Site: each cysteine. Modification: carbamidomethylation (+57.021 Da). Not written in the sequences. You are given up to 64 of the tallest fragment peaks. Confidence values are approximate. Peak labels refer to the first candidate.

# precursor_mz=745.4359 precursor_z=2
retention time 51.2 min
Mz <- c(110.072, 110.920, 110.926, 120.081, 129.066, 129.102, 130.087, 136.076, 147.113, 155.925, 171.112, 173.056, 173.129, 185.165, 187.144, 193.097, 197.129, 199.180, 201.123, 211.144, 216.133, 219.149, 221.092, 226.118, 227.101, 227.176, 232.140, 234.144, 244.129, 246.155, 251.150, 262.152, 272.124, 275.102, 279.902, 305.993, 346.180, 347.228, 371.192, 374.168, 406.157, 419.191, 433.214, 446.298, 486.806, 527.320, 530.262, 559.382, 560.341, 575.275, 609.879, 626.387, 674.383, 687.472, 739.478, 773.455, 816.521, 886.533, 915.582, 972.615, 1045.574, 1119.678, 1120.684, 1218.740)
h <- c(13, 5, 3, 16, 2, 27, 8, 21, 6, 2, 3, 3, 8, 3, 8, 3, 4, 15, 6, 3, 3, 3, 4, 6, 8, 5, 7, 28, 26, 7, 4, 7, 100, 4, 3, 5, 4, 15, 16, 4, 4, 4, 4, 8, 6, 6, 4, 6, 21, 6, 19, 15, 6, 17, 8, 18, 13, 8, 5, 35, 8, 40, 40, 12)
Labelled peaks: y_1 = 147.113, y_2 = 234.144, y_3 = 347.228, y_4 = 446.298, y_5 = 559.382, y_6 = 687.472, y_7 = 816.521, y_8 = 915.582, y_9 = 972.615, y_9++ = 486.806, y_10 = 1119.678, y_10++ = 560.341, y_11 = 1218.740, y_11++ = 609.879, b_2 = 173.056, b_3 = 272.124, b_4 = 371.192, b_6 = 575.275, y_1-H2O = 129.102, y_1-NH3 = 130.087, y_2-H2O = 216.133, a_3 = 244.129, internal LS-CO = 173.129, internal LS = 201.123, immonium F = 120.081, y_10 M+1 = 1120.684
Candidates:
1. DGVVFGVEKLVLSK (99%)
Mods: none
Molecular formula: C69H116N16O20
Precursor error: +1.4 ppm
Explained intensity: 67%

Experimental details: Sample: Homo sapiens. Digestion enzyme: trypsin. Fragmentation by HCD.